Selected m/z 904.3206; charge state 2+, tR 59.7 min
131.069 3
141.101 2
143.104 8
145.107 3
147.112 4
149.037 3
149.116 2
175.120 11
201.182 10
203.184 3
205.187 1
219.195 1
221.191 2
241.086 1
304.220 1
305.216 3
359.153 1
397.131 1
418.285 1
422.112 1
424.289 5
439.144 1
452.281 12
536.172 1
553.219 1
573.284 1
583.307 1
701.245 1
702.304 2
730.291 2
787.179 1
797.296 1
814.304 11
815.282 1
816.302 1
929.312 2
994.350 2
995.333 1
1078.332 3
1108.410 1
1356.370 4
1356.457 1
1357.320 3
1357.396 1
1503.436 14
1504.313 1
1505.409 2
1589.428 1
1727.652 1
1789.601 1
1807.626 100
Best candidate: [+304.2054]-FC[+45.9877]EC[+45.9877]DNFNC[+45.9877]DR
Estimated probability: 99%
Elemental formula: C64[13C]7H106N19[15N]O23S6 | Theoretical neutral mass: 1806.6269 Da | Precursor error: -0.1 ppm | Explained intensity: 24% | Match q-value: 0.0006 | Source protein: Integrin beta-1 (ITGB1, P05556) | Residues: 552-562 | Stretches of unproven order: C2-E3, F7-N8, C9-D10
Ion assignments: y1 (175.120), y3 (439.144), y6 (814.304), y7 (929.312), y8 (1078.332), y10 (1356.370), b1 (452.281), b5 (994.350), b6 (1108.410), y3-NH3 (422.112), y4-NH3 (536.172), a1 (424.289), a2 (573.284), whole tag (305.216)

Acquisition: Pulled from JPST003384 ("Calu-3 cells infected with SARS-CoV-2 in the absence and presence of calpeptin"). The specimen is from Homo sapiens. Experimental condition: strain: Calu-3; material: cells. Digest: trypsin. These spectra were measured on TripleTOF 5600.